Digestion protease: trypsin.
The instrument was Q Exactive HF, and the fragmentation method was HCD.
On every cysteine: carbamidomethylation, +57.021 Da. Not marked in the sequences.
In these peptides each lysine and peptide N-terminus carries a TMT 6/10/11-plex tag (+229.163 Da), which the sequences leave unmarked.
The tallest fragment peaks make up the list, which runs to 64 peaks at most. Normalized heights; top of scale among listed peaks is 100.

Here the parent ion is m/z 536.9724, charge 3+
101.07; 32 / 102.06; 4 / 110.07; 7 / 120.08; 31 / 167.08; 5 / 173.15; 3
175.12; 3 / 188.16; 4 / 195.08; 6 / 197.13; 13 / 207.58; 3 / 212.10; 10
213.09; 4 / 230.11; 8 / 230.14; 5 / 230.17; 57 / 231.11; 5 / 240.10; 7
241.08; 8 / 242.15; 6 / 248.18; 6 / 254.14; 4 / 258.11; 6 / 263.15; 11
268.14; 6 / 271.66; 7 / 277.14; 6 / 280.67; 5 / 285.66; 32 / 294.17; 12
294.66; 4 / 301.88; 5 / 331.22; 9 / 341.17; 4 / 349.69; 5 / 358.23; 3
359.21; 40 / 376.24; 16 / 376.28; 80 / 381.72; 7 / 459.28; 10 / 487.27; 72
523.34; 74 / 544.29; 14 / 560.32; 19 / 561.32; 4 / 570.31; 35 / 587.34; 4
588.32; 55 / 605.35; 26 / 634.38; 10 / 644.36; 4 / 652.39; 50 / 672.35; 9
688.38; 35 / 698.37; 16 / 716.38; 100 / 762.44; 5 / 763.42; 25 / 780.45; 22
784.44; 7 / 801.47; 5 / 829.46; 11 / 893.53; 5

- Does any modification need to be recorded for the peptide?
  No modification to report.

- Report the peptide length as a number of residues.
  9 residues in total.

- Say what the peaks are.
  imm. Q at 101.07, imm. E at 102.06, imm. F at 120.08, int(QT-H2O) at 212.10, int(QT) at 230.11, cleaved tag at 230.17, int(QE-H2O) at 240.10, int(QI) at 242.15, int(QE) at 258.11, a1 at 331.22, b1 at 359.21, y1 at 376.28, y4-H2O^2+ at 381.72, a2 at 459.28, b2 at 487.27, y2 at 523.34, a3 at 560.32, b3-H2O at 570.31, b3 at 588.32, y3-H2O at 634.38, y3 at 652.39, a4 at 688.38, b4-H2O at 698.37, b4 at 716.38, y4-H2O at 762.44, y4-NH3 at 763.42, y4 at 780.45, a5 at 801.47, b5 at 829.46, y5 at 893.53

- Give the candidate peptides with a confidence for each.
    EQTQIQEFK	very strong

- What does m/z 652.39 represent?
  m/z 652.39 = y3; the last 3 residues (EFK), charge 1+.

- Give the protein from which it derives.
  Myosin regulatory light chain 2, ventricular/cardiac muscle isoform (Myl2, P51667), residues 22 to 30 (other genes whose proteins hold it: 1).

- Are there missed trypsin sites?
  No.